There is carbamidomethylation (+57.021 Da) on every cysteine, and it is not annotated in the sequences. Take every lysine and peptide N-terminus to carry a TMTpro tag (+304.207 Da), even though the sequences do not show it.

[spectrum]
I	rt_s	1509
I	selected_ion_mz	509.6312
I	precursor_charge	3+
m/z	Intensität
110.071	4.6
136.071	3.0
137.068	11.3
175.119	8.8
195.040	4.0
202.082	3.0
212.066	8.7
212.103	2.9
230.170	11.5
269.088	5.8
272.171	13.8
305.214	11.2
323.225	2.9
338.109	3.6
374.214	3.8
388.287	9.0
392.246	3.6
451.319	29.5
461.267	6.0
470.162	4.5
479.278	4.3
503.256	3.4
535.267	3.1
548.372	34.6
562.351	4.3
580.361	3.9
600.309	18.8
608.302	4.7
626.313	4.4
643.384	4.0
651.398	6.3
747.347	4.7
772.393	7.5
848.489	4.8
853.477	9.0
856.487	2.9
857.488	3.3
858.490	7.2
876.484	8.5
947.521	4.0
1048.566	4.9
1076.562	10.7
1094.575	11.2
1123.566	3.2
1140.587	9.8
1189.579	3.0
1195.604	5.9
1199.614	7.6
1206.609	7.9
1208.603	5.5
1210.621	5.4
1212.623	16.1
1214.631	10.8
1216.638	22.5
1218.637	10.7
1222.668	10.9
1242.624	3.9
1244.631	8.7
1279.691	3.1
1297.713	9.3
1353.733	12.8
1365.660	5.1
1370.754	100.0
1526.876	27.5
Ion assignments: 451.319 y1, 580.361 y2, 651.398 y3, 876.484 b5, 947.521 b6, 1076.562 b7, 562.351 y2-H2O, 1048.566 y7-H2O, 643.384 b3-NH3, 848.489 a5, 1526.876 p, 305.214 cleaved tag
Assignment: RAQSEAEK (prob. 0.90)
PTMs: only the fixed ones
Elemental formula: C52[13C]14H113N15[15N]4O21
Calculated monoisotopic mass: 1525.8710 Da
Share of listed intensity explained: 20%
Protein match: Moesin (Msn, P26041)
Order not shown by the fragments: R1-E5

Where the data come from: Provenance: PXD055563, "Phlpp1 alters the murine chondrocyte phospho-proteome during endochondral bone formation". Derived from Mus musculus. Recorded for this sample: material: chondrocytes; extract: total protein (unenriched); fraction: 01. Cleavage enzyme: trypsin. Instrument used: Orbitrap Fusion Lumos.